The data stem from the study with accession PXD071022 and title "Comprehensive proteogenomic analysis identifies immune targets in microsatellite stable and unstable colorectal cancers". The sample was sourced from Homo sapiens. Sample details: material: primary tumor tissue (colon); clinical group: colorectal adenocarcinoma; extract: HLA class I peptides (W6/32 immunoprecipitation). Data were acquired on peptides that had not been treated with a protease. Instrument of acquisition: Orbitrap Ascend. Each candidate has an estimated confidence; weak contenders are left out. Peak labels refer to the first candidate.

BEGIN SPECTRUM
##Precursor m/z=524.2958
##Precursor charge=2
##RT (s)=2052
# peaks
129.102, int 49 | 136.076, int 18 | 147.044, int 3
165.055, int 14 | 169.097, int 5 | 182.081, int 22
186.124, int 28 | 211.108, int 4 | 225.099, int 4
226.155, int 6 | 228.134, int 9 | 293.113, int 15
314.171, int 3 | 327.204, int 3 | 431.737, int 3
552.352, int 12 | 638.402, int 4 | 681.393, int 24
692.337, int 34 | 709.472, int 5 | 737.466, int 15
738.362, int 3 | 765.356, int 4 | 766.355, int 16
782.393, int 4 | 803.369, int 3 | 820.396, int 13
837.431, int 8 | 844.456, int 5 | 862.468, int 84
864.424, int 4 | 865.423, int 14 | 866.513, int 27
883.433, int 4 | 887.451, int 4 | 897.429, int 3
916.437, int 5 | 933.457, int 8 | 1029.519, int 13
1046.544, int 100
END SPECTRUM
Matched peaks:
y1 +Y 182.081
y7 862.468
y7++ 431.737
b2 +GK 186.124
b6 638.402
b7 +V 737.466
b8 +E 866.513
y2-H2O 293.113
y7-H2O 844.456
b2-NH3 169.097
a7 709.472
internal-VQV 327.204
internal-PKVQV 552.352
internal-PKVQVE 681.393
Imm-Y 136.076
Match: GKPKVQVEY
Estimated probability: 99%
Alternatives: -
Mods: none
Molecular formula: C48H78N12O14
Calculated mass: 1046.5760 Da
Error: +1.0 ppm
Intensity explained: 45%
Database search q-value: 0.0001
Protein match: Heat shock-related 70 kDa protein 2 (HSPA2, P54652)
Protein positions: 100-108
Species: Homo sapiens
Measured neutral mass: 1046.577 Da